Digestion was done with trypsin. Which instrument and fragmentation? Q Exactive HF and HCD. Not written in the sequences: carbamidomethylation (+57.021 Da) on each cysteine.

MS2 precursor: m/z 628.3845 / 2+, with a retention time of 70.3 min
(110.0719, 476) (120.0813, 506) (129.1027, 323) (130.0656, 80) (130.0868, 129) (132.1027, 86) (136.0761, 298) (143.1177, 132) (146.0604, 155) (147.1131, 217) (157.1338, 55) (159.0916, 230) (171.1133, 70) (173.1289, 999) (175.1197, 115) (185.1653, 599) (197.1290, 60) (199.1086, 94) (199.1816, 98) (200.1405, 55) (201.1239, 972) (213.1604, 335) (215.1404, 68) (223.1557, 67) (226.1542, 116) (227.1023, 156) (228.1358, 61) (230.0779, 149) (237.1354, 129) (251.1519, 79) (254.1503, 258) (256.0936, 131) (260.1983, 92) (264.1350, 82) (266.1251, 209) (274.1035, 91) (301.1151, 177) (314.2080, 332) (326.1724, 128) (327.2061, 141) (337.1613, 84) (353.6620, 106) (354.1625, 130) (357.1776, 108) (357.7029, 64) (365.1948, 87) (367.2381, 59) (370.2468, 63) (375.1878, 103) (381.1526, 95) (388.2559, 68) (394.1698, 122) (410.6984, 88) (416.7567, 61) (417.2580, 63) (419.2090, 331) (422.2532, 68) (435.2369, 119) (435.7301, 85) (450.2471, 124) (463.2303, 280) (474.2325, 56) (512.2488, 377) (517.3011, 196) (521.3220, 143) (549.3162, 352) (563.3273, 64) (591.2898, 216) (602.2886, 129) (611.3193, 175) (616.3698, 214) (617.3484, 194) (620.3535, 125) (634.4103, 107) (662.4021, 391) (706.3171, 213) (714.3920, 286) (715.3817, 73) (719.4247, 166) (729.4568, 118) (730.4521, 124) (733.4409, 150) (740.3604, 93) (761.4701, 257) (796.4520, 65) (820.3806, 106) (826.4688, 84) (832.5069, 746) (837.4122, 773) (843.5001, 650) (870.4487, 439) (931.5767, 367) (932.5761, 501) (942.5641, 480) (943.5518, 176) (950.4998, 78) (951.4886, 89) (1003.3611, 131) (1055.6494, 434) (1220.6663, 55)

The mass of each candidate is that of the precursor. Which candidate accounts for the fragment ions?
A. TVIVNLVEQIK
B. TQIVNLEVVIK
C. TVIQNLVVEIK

A. A count of matched b and y ions gives 12 for A, 2 for B and 6 for C.

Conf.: secure
Peak annotations: 129.10 is y(1)-H2O | 130.09 is y(1)-NH3 | 147.11 is y(1) | 173.13 is a(2) | 201.12 is b(2) | 260.20 is y(2) | 314.21 is b(3) | 327.21 is internal-IVN | 357.18 is internal-VEQ | 370.25 is y(3)-H2O | 388.26 is y(3) | 422.25 is y(7)(2+) | 517.30 is y(4) | 616.37 is y(5) | 729.46 is y(6) | 826.47 is y(7)-NH3 | 843.50 is y(7) | 942.56 is y(8) | 1055.65 is y(9)